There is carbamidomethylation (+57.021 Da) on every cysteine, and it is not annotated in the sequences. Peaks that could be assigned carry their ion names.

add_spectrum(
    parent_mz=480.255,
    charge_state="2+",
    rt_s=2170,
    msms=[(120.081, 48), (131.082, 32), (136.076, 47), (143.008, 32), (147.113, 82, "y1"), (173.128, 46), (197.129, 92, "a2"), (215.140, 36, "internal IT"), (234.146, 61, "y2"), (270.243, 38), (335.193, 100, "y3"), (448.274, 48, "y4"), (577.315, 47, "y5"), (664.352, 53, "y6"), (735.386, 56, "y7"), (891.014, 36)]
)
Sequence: [Gln->pyro-Glu]-QLASEITSK (near certain)
PTMs: cyclisation to pyroglutamate on the N-terminus
Intensity explained: 67%
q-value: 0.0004
Protein match: Clusterin-associated protein 1 (CLUAP1, Q96AJ1)
Protein positions: 142-150
Taxon: Homo sapiens

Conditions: Material from Homo sapiens was analysed. Enzyme used for proteolysis: trypsin. The mass spectrometer was Q Exactive HF.